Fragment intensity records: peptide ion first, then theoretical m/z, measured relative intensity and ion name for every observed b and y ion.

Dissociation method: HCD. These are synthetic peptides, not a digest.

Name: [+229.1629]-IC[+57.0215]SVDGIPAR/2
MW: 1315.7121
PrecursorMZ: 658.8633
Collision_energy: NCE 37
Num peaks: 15
175.119 370 y1
246.156 20 y2
343.209 200 y3
343.254 200 b1
456.293 20 y4
503.285 90 b2
513.314 999 y5
590.317 130 b3
628.341 60 y6
689.385 80 b4
727.410 40 y7
804.412 430 b5
814.442 60 y8
861.434 440 b6
1071.571 20 b8

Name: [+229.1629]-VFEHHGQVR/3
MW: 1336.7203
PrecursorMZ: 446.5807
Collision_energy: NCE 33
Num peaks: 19
175.119 160 y1
274.187 40 y2
298.667 849 y5²⁺
329.239 180 b1
367.196 130 y6²⁺
371.708 100 b4²⁺
402.246 60 y3
431.718 10 y7²⁺
440.237 50 b5²⁺
459.267 999 y4
468.748 40 b6²⁺
476.307 200 b2
505.252 40 y8²⁺
532.777 60 b7²⁺
582.312 20 b8²⁺
596.326 460 y5
605.350 749 b3
733.385 40 y6
742.409 350 b4

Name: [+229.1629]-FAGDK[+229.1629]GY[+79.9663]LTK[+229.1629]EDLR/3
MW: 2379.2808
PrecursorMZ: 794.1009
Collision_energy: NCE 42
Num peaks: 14
175.119 240 y1
288.203 999 y2
377.239 120 b1
403.230 40 y3
448.276 60 b2
489.295 10 b5²⁺
505.297 20 b3
517.805 10 b6²⁺
532.273 20 y4
620.324 160 b4
880.989 20 y10²⁺
889.530 10 y5
1047.050 20 b12²⁺
1103.662 10 y7

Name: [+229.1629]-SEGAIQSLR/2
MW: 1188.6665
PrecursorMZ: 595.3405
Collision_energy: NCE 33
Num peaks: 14
175.119 999 y1
288.203 40 y2
317.202 150 b1
375.235 50 y3
446.245 240 b2
503.266 110 b3
574.303 569 b4
616.378 30 y5
687.387 629 b5
744.436 390 y7
815.446 370 b6
873.479 160 y8
902.478 480 b7
1015.562 280 b8

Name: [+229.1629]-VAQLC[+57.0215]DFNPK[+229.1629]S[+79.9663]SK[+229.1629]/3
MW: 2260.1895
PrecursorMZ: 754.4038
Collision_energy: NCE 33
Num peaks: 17
329.239 999 b1
376.276 599 y1
400.276 420 b2
463.308 629 y2
528.334 519 b3
542.812 649 y5²⁺
599.833 80 y6²⁺
630.306 80 y3
641.418 360 b4
673.368 549 y7²⁺
801.449 90 b5
816.453 320 b10²⁺
867.439 70 y10²⁺
916.476 889 b6
966.986 80 y12²⁺
1063.544 140 b7
1177.587 340 b8

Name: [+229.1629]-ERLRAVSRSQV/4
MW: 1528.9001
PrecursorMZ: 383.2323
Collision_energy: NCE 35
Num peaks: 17
118.086 211 y1
258.161 253 b2²⁺
262.171 295 b4³⁺
285.850 56 b5³⁺
314.703 70 b3²⁺
347.884 84 b7³⁺
359.213 338 b1
391.239 98 y10³⁺
399.917 225 b8³⁺
428.928 999 b9³⁺
471.614 113 b10³⁺
508.304 155 y9²⁺
521.322 253 b7²⁺
576.310 169 y5
642.889 141 b9²⁺
675.378 98 y6
746.416 84 y7

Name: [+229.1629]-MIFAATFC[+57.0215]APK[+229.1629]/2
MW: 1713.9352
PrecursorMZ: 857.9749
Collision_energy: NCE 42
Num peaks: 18
361.211 999 b1
376.276 250 y1
473.328 879 y2
474.295 509 b2
544.366 140 y3
621.363 390 b3
692.400 330 b4
704.396 90 y4
763.437 200 b5
851.465 50 y5
864.485 110 b6
952.512 30 y6
1011.553 20 b7
1023.549 20 y7
1094.587 10 y8
1171.584 20 b8
1241.655 10 y9
1242.621 10 b9

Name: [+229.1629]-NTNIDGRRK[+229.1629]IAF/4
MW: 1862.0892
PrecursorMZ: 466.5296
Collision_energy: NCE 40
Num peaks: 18
166.086 210 y1
237.123 70 y2
344.213 330 b1
359.568 999 y7³⁺
386.218 10 b8³⁺
397.910 20 y8³⁺
432.287 20 y5²⁺
435.605 10 y9³⁺
445.261 340 b2
473.619 10 y10³⁺
505.304 40 b9³⁺
507.302 40 y11³⁺
538.848 90 y7²⁺
559.304 330 b3
596.362 40 y8²⁺
672.388 40 b4
707.465 20 y4
787.415 240 b5

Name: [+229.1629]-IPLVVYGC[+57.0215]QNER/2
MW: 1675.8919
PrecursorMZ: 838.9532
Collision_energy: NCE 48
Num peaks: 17
175.119 689 y1
304.162 130 y2
343.254 999 b1
418.204 80 y3
440.307 130 b2
546.263 60 y4
553.391 250 b3
652.460 190 b4
706.294 40 y5
751.528 80 b5
763.315 110 y6
914.591 10 b6
926.378 100 y7
1025.447 80 y8
1124.515 60 y9
1237.599 30 y10
1334.652 170 y11

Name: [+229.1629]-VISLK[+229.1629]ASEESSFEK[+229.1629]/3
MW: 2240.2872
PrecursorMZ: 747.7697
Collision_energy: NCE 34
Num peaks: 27
329.239 999 b1
376.276 719 y1
442.323 480 b2
500.352 480 b5²⁺
505.318 310 y2
529.355 200 b3
535.871 380 b6²⁺
579.387 410 b7²⁺
642.439 160 b4
643.908 629 b8²⁺
652.387 250 y3
708.429 719 b9²⁺
739.419 380 y4
751.945 340 b10²⁺
795.461 310 b11²⁺
800.435 170 y10²⁺
826.451 440 y5
856.977 140 y11²⁺
868.995 110 b12²⁺
900.493 390 y12²⁺
933.517 260 b13²⁺
955.493 220 y6
957.035 599 y13²⁺
999.697 40 b5
1084.536 70 y7
1171.568 130 y8
1242.605 110 y9

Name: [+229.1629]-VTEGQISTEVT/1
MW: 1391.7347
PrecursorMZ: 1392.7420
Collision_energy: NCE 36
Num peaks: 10
329.239 380 b1
430.286 220 b2
559.329 360 b3
616.350 360 b4
744.409 999 b5
857.493 250 b6
944.525 170 b7
1045.573 70 b8
1174.615 120 b9
1273.684 20 b10

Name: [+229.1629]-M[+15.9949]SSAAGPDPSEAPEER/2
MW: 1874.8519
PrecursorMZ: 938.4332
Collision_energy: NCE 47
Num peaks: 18
175.119 509 y1
304.162 450 y2
377.206 40 b1
433.204 20 y3
464.238 20 b2
530.257 150 y4
551.270 30 b3
601.294 400 y5
622.307 30 b4
693.344 20 b5
730.337 40 y6
750.365 20 b6
817.369 30 y7
914.421 999 y8
962.445 10 b8
1183.523 10 y11
1325.597 10 y13
1412.629 10 y14

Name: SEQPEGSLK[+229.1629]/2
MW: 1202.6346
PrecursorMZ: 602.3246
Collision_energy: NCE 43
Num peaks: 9
217.082 430 b2
345.140 60 b3
376.276 999 y1
430.258 80 y6²⁺
489.360 430 y2
576.392 240 y3
633.413 799 y4
762.456 390 y5
859.509 480 y6

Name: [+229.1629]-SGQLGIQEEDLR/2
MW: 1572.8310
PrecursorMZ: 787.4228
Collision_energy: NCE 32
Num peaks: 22
175.119 150 y1
288.203 999 y2
317.202 80 b1
374.224 40 b2
403.230 60 y3
502.282 140 b3
532.273 60 y4
615.366 110 b4
661.315 20 y5
672.388 130 b5
785.472 150 b6
789.374 30 y6
902.458 10 y7
913.530 80 b7
959.479 90 y8
1042.573 80 b8
1072.563 60 y9
1171.616 60 b9
1200.622 10 y10
1257.643 70 y11
1286.643 549 b10
1399.727 50 b11